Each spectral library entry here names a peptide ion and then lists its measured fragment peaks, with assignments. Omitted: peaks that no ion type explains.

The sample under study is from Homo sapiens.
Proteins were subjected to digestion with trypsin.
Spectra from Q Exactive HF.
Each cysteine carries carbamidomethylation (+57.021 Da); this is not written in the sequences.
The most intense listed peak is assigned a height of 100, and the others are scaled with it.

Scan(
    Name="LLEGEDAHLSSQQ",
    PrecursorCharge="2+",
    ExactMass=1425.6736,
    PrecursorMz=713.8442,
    mzs=[101.071,110.071,130.049,147.076,187.070,199.180,215.139,216.098,227.175,243.134,257.124,258.108,302.099,356.214,373.134,699.342,770.371,865.400,885.405,978.482,1054.454,1065.507,1071.466,1134.533,1182.496,1183.484,1200.509,1262.585],
    intensities=[6,3,26,36,3,100,5,5,46,7,6,23,7,4,6,7,5,6,7,4,17,6,18,4,12,8,21,4],
    ann=["immonium Q","immonium H","y1-NH3","y1","EG internal","a2","LE-CO internal","SQ internal","b2","LE internal","y2-H2O","y2-NH3","GED internal","b3","GEDA internal","y6","y7","b8","y8","b9","y10-NH3","b10","y10","b11-H2O","y11-H2O","y11-NH3","y11","b12-H2O"]
)
Assignment confidence: 99%

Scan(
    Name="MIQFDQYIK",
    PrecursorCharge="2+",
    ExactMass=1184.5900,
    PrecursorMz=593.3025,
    mzs=[84.045,84.081,86.097,101.071,104.053,120.081,129.102,130.086,136.075,147.113,217.137,242.150,244.093,245.131,260.197,373.189,391.160,407.156,423.261,462.233,519.219,534.289,551.319,666.347,813.413,923.460,924.448,941.468,1054.555],
    intensities=[11,6,26,18,18,7,5,6,5,15,100,5,6,10,5,5,6,3,5,2,2,4,8,8,17,4,12,16,3],
    ann=["immonium Q-NH3","immonium K-NH3","immonium L/I","immonium Q","immonium M","immonium F","y1-H2O","y1-NH3","immonium Y","y1","a2","IQ internal","DQ internal","b2","y2","b3","QFD internal","DQY internal","y3","y7-H2O^2","QFDQ internal","y4-NH3","y4","y5","y6","y7-H2O","y7-NH3","y7","y8"]
)
Assignment confidence: 99%

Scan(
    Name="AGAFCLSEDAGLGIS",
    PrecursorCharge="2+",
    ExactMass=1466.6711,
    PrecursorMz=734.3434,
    mzs=[102.055,106.050,120.081,129.066,133.043,200.103,201.124,219.131,228.135,244.094,258.145,276.159,299.173,319.177,341.219,347.171,357.175,389.239,428.247,507.203,620.283,707.320,743.352,818.359,933.374,943.464,951.385,1004.400,1061.434,1079.442,1174.515,1192.534,1221.556,1231.534,1249.547],
    intensities=[9,10,100,11,13,25,13,24,19,6,17,6,7,21,12,14,6,6,6,14,32,9,13,13,9,7,25,12,35,57,6,8,6,23,23],
    ann=["immonium E","y1","immonium F","b2","immonium C(cam)","b3","y2-H2O","y2","GLG internal","DAG internal","y3-H2O","y3","AGLG internal","a4","GLGI internal","b4","DAGL internal","y4","y5-H2O","b5","b6","b7","y8-H2O","b8-H2O","b9-H2O","y10-H2O","b9","b10-H2O","b11-H2O","b11","b12-H2O","b12","a13","b13-H2O","b13"]
)
Assignment confidence: 99%